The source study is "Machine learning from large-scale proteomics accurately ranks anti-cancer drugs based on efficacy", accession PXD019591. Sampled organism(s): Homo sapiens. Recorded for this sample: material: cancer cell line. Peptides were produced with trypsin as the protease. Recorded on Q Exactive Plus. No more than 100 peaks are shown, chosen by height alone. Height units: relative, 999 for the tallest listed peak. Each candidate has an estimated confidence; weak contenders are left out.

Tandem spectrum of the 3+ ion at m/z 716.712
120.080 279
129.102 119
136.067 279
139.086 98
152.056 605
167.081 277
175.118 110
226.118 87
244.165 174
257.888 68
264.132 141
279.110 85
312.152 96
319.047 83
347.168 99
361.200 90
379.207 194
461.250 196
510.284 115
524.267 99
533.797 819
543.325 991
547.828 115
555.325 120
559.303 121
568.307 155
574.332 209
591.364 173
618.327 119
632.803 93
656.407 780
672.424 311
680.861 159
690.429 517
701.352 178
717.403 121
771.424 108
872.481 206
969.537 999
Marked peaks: 969.54 y_9; 543.33 y_5; 533.80 y_10++; 656.41 y_6; 690.43 b_6; 672.42 b_6-H2O; 574.33 b_5-NH3; 872.48 y_8; 461.25 b_4-NH3; 379.21 b_3; 591.36 b_5; 680.86 y_13-H3PO4++; 568.31 y_11-H3PO4++; 175.12 y_1; 524.27 internal-PPTDL; 361.20 b_3-H2O; 226.12 internal-PQ
Match: QLHVLVPQS[+79.9663]PPTDLPGLTR (high)
Modifications: phosphorylation on S9; Intensity explained: 64%; Backbone bonds with an ion: 9 of 18; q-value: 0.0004; From protein: Mediator of RNA polymerase II transcription subunit 26 (MED26, O95402); Precursor neutral mass: 2147.114 Da